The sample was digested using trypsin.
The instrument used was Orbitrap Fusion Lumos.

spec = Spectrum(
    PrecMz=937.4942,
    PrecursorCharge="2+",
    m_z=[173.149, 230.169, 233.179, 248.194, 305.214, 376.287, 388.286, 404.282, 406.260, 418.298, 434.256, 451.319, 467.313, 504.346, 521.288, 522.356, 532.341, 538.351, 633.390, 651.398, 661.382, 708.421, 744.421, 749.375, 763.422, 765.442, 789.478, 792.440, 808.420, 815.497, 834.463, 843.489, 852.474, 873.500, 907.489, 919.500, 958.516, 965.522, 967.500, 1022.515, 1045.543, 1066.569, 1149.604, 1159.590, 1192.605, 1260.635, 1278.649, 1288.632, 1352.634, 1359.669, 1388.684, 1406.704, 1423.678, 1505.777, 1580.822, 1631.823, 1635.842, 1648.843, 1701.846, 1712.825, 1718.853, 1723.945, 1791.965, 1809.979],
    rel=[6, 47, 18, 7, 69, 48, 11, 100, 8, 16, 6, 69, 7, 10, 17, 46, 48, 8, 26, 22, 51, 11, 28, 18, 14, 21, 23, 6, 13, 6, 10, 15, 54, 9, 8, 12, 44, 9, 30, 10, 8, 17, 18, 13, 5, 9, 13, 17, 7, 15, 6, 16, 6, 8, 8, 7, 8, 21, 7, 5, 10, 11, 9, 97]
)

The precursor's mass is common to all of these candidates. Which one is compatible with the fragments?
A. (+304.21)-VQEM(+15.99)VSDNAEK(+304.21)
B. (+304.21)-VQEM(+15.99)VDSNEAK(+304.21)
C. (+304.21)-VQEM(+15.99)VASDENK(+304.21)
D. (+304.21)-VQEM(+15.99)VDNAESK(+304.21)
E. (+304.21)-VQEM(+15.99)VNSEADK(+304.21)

The peptide is (+304.21)-VQEM(+15.99)VDSNEAK(+304.21) (B). Number of matched b and y ions: 11 for A, 15 for B, 9 for C, 12 for D and 9 for E.

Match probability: 0.99
Interpreted peaks: 404.282 -> b1, 451.319 -> y1, 305.214 -> tag ion, 852.474 -> y5, 661.382 -> b3, 532.341 -> b2, 376.287 -> a1, 522.356 -> y2, 958.516 -> b6-CH4SO, 967.500 -> y6, 744.421 -> b4-CH4SO, 633.390 -> a3, 651.398 -> y3, 765.442 -> y4, 1149.604 -> y8-CH4SO, 1288.632 -> b9-CH4SO, 1066.569 -> y7, 1406.704 -> y10-CH4SO, 843.489 -> b5-CH4SO, 1359.669 -> b10-CH4SO, 1159.590 -> b8-CH4SO, 1278.649 -> y9-CH4SO, 808.420 -> b4, 504.346 -> a2, 1022.515 -> b6, 834.463 -> y5-H2O, 907.489 -> b5, 1045.543 -> b7-CH4SO, 1352.634 -> b9, 1423.678 -> b10